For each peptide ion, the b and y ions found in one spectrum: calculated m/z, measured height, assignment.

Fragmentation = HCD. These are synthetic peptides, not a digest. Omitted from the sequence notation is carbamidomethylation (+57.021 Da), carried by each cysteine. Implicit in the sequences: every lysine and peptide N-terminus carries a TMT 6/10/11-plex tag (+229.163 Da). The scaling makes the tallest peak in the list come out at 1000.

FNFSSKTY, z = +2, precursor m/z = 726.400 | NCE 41
> 377.2386/740 b1
> 491.2816/1000 b2
> 585.3396/120 b6^2
> 635.8635/40 b7^2
> 638.3500/560 b3
> 640.3867/280 y3
> 725.3820/540 b4
> 727.4188/380 y4
> 812.4140/320 b5
> 814.4508/460 y5
> 961.5192/210 y6
> 1075.5621/320 y7

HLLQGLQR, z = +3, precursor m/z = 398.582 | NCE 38
> 175.1190/40 y1
> 184.1182/60 b1^2
> 240.6602/30 b2^2
> 303.1775/10 y2
> 367.2291/1000 b1
> 473.2831/70 y4
> 480.3132/480 b2
> 593.3973/40 b3
> 601.3416/50 y5

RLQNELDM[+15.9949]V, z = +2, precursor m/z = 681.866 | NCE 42
> 118.0863/30 y1
> 265.1216/50 y2
> 371.2321/130 b4^2
> 386.2713/110 b1
> 435.7534/580 b5^2
> 492.2954/150 b6^2
> 499.3554/60 b2
> 549.8089/1000 b7^2
> 627.4139/50 b3
> 741.4569/60 b4
> 870.4995/190 b5
> 983.5836/40 b6
> 1098.6105/140 b7

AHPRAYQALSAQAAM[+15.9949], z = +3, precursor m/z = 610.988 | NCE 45
> 166.0532/1000 y1
> 237.0903/310 y2
> 301.2073/210 b1
> 308.1275/30 y3
> 346.2137/50 b4^2
> 381.7322/20 b5^2
> 438.2662/220 b2
> 463.2639/100 b6^2
> 527.2932/430 b7^2
> 562.8118/480 b8^2
> 619.3538/250 b9^2
> 662.8698/250 b10^2
> 698.3884/70 b11^2
> 762.4177/50 b12^2
> 925.5206/10 b6
> 1053.5791/20 b7
> 1124.6162/30 b8

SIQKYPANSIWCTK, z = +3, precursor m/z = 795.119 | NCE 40
> 317.2022/570 b1
> 376.2757/750 y1
> 430.2863/320 b2
> 458.3050/770 b4^2
> 477.3234/710 y2
> 539.8367/920 b5^2
> 558.3448/490 b3
> 588.3631/80 b6^2
> 623.8817/250 b7^2
> 637.3541/980 y3
> 680.9031/750 b8^2
> 724.4191/600 b9^2
> 780.9611/110 b10^2
> 823.4333/1000 y4
> 874.0008/30 b11^2
> 913.5054/30 y11^2
> 915.6028/330 b4
> 936.5175/190 y5
> 977.5347/50 y12^2
> 1023.5494/210 y6
> 1078.6661/320 b5
> 1137.5924/160 y7
> 1175.7189/30 b6
> 1208.6295/70 y8
> 1305.6823/350 y9
> 1360.7990/90 b8
> 1447.8309/70 b9
> 1468.7456/40 y10

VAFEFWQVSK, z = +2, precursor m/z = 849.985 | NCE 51
> 329.2386/1000 b1
> 376.2757/120 y1
> 400.2757/820 b2
> 463.3078/140 y2
> 547.3442/310 b3
> 562.3762/40 y3
> 676.3867/310 b4
> 690.4348/10 y4
> 823.4551/50 b5